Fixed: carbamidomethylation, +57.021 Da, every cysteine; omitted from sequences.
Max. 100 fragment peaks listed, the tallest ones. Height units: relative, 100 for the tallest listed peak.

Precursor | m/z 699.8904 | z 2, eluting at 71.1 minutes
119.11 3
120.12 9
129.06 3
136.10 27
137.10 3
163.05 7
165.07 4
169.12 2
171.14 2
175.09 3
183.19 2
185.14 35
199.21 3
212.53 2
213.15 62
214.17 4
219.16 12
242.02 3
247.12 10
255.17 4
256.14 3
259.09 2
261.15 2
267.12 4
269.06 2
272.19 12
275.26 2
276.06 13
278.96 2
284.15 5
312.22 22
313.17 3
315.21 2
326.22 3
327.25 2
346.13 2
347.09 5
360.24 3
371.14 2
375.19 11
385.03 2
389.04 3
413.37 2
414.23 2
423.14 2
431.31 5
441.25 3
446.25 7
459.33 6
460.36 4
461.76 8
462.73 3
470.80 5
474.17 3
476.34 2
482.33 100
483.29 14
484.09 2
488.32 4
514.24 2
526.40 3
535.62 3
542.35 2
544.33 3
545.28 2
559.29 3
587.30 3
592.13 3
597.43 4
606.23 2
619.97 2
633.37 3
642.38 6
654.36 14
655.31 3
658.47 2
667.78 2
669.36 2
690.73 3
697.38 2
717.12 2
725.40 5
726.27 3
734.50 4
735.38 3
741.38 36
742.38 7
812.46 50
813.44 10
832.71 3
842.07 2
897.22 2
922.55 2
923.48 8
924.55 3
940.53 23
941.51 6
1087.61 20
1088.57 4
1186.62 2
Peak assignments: 175.09 (y1), 272.19 (y2), 482.33 (y4), 597.43 (y5), 654.36 (y6), 741.38 (y7), 812.46 (y8), 940.53 (y9), 1087.61 (y10), 1186.62 (y11), 213.15 (b2), 312.22 (b3), 459.33 (b4), 587.30 (b5), 658.47 (b6), 255.17 (y2-17), 922.55 (y9-18), 923.48 (y9-17), 441.25 (b4-18), 185.14 (a2), 431.31 (a4), 559.29 (a5), 120.12 (immonium F), 483.29 (y4 M+1), 655.31 (y6 M+1), 742.38 (y7 M+1), 813.44 (y8 M+1), 924.55 (y9-17 M+1), 941.51 (y9 M+1), 1088.57 (y10 M+1)
Top candidate: IVVFQASGDPLPR
ID confidence: 99%
Alternative assignments: none in contention
Modified residues: none | Precursor mass error: -0.3 ppm | Bond coverage: 10 of 12 | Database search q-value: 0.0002 | From protein: LysR family transcriptional regulator (HKX05_05185, A0A7Y7UTR2) | Residues whose order the peaks leave open: I1-V2, P10-L11

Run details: Species in the dataset: Rhizobium sp. Leaf68 and Sphingomonas sp. Leaf257. The protein sample was treated with trypsin for digestion. Instrument and fragmentation method: Orbitrap Fusion, HCD. The fragment scans are low resolution (about ±0.5 m/z).